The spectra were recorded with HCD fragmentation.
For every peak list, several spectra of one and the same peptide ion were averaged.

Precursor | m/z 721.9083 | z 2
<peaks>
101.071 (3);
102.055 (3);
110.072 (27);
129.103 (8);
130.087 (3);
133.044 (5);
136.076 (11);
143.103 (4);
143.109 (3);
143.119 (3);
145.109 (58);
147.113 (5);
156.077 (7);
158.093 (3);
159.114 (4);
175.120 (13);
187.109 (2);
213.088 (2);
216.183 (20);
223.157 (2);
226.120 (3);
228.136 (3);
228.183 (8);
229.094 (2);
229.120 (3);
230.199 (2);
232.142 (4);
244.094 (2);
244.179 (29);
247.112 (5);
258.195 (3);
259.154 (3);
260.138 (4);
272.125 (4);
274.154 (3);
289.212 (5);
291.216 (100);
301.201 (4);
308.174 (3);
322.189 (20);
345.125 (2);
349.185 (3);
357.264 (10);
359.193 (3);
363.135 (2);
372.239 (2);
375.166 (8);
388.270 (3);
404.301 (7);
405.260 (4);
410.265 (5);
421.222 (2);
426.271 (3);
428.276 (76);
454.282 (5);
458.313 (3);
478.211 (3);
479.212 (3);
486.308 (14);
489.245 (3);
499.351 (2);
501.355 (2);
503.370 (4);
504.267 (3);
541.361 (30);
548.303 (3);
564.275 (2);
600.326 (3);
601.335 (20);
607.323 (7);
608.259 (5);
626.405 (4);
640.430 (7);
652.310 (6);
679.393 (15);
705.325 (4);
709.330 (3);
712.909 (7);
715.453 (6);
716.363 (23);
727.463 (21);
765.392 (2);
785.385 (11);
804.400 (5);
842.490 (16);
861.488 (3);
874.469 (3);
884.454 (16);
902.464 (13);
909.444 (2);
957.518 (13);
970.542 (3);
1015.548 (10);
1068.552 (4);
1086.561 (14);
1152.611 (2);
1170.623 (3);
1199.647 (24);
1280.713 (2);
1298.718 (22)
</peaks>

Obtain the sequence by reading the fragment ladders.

The uncharged mass of the precursor at m/z 721.9083 (2+) is 1441.802 Da.

y series, C-terminal residue first, counted from water plus a proton (19.018):
y1 291.216: +272.198 = K(+144.10)
y2 428.276: +137.060 = H
y3 541.361: +113.085 = L/I
y4 640.430: +99.069 = V
y5 727.463: +87.033 = S
y6 842.490: +115.027 = D
y7 957.518: +115.028 = D
y8 1086.561: +129.043 = E
y9 1199.647: +113.086 = L/I
From the last y ion to the intact peptide (MH+): 243.16 = V with the terminal +144.10

b series, read from the N-terminus, starting from a proton (1.007):
b1 244.179: +243.172 = V with the terminal +144.10
b2 357.264: +113.085 = L/I
b3 486.308: +129.044 = E
b4 601.335: +115.027 = D
b5 716.363: +115.028 = D
b7 902.464: +186.101 = a gap that could be S + V
b8 1015.548: +113.084 = L/I
b9 1152.611: +137.063 = H
Spacing between the final b ion and MH+ minus water: 272.19 = K(+144.10)

The match is (+144.10)-VLEDDSVLHK(+144.10) (calculated mass 1441.802 Da). The steps do not tell L from I, so the letters chosen there are not shown by the ladders.

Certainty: very high
Interpreted peaks: 291.216 y1, 428.276 y2, 541.361 y3, 640.430 y4, 727.463 y5, 842.490 y6, 957.518 y7, 1086.561 y8, 1199.647 y9, 600.326 y9++, 244.179 b1, 357.264 b2, 486.308 b3, 601.335 b4, 716.363 b5, 902.464 b7, 1015.548 b8, 1152.611 b9, 410.265 y2-H2O, 1068.552 y8-H2O, 785.385 b6-H2O, 884.454 b7-H2O, 216.183 a1, 458.313 a3, 874.469 a7, 712.909 prec-H2O++, 159.114 int SV-CO, 187.109 int SV, 102.055 Imm-E, 110.072 Imm-H, 145.109 cleaved tag